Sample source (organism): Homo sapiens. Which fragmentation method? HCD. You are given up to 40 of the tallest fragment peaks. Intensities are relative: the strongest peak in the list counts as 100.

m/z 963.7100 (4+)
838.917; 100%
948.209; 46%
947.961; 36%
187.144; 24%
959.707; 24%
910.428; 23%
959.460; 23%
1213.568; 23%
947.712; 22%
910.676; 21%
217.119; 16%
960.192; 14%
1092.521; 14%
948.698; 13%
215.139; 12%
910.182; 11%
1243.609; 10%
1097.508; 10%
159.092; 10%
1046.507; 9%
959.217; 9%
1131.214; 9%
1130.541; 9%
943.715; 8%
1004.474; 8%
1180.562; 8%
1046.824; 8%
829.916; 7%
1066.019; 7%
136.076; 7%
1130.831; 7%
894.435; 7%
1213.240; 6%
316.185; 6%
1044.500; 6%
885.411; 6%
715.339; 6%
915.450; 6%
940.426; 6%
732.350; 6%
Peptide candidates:
1. TLTFDHSLEAQWTKWKAMHNRLYGM(ox)NEEGWR 70%
2. TLTFDHSLEAQWTKWKAM(ox)HNRLYGMNEEGWR 20%
Positional isomers that this scan does not fully resolve.
From protein: Procathepsin L (CTSL, P07711)
Residues: 18-48
Measured neutral mass: 3850.811 Da
Ions assigned, taking the likeliest candidate:
Y immonium: 136.076
W immonium: 159.092
a2: 187.144
b2: 215.139
b3: 316.185
b6: 715.339
b14²⁺: 829.916
y29⁴⁺: 910.182
y29⁴⁺ 13C: 910.428
y29⁴⁺ 13C2: 910.676
b8: 915.450
y15²⁺: 940.426
p-CH4SO⁴⁺: 947.712
p-CH4SO⁴⁺ 13C: 947.961
p-CH4SO⁴⁺ 13C2: 948.209
p-H2O⁴⁺: 959.217
p-NH3⁴⁺: 959.460
p-NH3⁴⁺ 13C: 959.707
y16²⁺: 1004.474
b9: 1044.500
y25³⁺: 1046.507
y17²⁺: 1097.508
y27³⁺: 1130.541
y29³⁺: 1213.240
b20²⁺: 1213.568
b11: 1243.609